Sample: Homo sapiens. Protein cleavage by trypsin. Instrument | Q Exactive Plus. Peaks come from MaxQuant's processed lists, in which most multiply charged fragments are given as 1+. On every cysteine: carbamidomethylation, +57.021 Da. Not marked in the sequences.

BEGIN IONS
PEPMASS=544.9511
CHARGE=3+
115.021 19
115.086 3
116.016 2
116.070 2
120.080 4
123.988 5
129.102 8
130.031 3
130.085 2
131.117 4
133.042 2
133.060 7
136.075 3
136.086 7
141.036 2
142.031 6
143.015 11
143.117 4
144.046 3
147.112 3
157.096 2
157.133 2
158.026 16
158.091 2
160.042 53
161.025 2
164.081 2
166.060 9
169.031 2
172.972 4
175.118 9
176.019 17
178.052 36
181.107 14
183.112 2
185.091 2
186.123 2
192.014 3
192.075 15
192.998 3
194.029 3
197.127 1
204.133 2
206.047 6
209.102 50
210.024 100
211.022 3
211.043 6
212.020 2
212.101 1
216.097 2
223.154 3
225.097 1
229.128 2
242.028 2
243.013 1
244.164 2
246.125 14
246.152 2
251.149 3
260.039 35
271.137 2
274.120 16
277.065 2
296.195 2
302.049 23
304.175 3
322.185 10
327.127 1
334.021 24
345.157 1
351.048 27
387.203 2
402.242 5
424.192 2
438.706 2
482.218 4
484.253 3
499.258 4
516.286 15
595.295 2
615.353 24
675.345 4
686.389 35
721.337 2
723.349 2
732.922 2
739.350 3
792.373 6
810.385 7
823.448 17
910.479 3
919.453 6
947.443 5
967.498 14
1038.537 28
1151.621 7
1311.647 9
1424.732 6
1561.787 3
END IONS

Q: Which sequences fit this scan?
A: AHLCIAGSHAVNGVAR (99%)

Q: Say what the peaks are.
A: 175.118 (y1), 246.152 (y2), 402.242 (y4), 516.286 (y5), 615.353 (y6), 686.389 (y7), 823.448 (y8), 910.479 (y9), 967.498 (y10), 484.253 (y10++), 1038.537 (y11), 1151.621 (y12), 1311.647 (y13), 1424.732 (y14), 1561.787 (y15), 209.102 (b2), 322.185 (b3), 482.218 (b4), 595.295 (b5), 723.349 (b7), 810.385 (b8), 947.443 (b9), 158.091 (y1-NH3), 229.128 (y2-NH3), 499.258 (y5-NH3), 304.175 (b3-H2O), 792.373 (b8-H2O), 181.107 (a2), 919.453 (a9), 216.097 (int AGS), 271.137 (int VNG), 345.157 (int CIA), 387.203 (int LCI), 133.042 (imm. C(cam))